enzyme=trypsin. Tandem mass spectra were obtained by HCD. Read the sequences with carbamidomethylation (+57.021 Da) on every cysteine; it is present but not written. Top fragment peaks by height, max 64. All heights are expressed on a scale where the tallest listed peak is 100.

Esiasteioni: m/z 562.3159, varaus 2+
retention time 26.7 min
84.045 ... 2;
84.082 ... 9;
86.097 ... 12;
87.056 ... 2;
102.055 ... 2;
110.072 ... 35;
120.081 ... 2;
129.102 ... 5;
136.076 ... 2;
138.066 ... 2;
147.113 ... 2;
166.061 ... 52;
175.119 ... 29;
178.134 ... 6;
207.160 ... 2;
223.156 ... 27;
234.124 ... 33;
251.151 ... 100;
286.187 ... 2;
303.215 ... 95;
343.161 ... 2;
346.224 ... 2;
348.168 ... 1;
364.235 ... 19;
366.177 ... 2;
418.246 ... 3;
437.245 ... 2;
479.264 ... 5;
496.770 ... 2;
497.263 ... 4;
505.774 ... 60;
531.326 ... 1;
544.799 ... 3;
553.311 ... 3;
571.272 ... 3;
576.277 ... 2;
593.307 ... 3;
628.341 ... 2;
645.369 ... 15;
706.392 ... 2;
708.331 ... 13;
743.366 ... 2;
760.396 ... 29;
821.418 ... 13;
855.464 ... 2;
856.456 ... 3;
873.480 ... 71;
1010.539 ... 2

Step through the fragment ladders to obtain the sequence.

The 2+ precursor ion, m/z 562.3159, has neutral mass 1122.617 Da.

y series | from C-terminus | start H2O + H+ (19.018):
y1 175.119: +156.101 = R
y2 303.215: +128.096 = K
y3 418.246: +115.031 = D
y4 531.326: +113.080 = L/I
y5 645.369: +114.043 = N
y6 760.396: +115.027 = D
y7 873.480: +113.084 = L/I
y8 1010.539: +137.059 = H
MH+ - last y ion: 113.09 = L/I

b ladder (N-terminus first), start = proton (1.007):
b2 251.151: +250.144 = possibly H + L/I (order not shown)
b3 364.235: +113.084 = L/I
b4 479.264: +115.029 = D
b5 593.307: +114.043 = N
b6 706.392: +113.085 = L/I
b7 821.418: +115.026 = D
End of the b ladder to MH+ - H2O: 284.20 = possibly K + R (order not shown)

So the match is IHLDNLDKR, and its mass works out to 1122.615 Da. The mass differences alone cannot distinguish L from I.

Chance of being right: 0.99
Identified fragments: 175.119 -> y1, 303.215 -> y2, 418.246 -> y3, 531.326 -> y4, 645.369 -> y5, 760.396 -> y6, 873.480 -> y7, 437.245 -> y7^2, 1010.539 -> y8, 505.774 -> y8^2, 251.151 -> b2, 364.235 -> b3, 479.264 -> b4, 593.307 -> b5, 706.392 -> b6, 821.418 -> b7, 286.187 -> y2-NH3, 628.341 -> y5-NH3, 743.366 -> y6-NH3, 855.464 -> y7-H2O, 856.456 -> y7-NH3, 496.770 -> y8-H2O^2, 497.263 -> y8-NH3^2, 346.224 -> b3-H2O, 576.277 -> b5-NH3, 223.156 -> a2, 553.311 -> p-H2O^2, 343.161 -> internal LDN, 366.177 -> internal HLD, 84.082 -> K-NH3 immonium, 86.097 -> L/I immonium, 87.056 -> N immonium, 110.072 -> H immonium